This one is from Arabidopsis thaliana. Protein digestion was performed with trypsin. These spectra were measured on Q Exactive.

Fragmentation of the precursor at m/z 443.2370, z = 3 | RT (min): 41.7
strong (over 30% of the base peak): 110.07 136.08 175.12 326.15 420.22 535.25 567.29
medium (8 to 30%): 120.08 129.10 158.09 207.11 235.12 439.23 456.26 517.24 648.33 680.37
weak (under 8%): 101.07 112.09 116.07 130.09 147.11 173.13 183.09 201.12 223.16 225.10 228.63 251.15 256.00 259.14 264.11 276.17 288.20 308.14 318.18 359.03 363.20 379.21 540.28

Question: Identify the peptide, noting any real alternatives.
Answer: STHIQLLDGSTR
Posterior probability: 0.99
Runners-up: n/a

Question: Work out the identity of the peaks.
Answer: 535.25 -> y_5 | 420.22 -> y_4 | 567.29 -> b_5 | 326.15 -> b_3 | 175.12 -> y_1 | 110.07 -> immonium H | 439.23 -> b_4 | 680.37 -> b_6 | 648.33 -> y_6 | 158.09 -> y_1-NH3 | 517.24 -> y_5-H2O | 259.14 -> y_2-NH3 | 308.14 -> b_3-H2O | 363.20 -> y_3 | 276.17 -> y_2 | 379.21 -> internal HIQ | 251.15 -> internal HI | 101.07 -> immonium Q | 223.16 -> internal HI-CO | 112.09 -> immonium R-NH3

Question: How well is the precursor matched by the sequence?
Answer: Theoretical m/z 443.2370; mass error 0.0 ppm.

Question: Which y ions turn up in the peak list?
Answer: y1, y2, y3, y4, y5 and y6.

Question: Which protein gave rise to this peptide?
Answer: Calcium-transporting ATPase 4, endoplasmic reticulum-type (ECA4, Q9XES1), residues 544 to 555 (not unique: other genes encoding it, 3).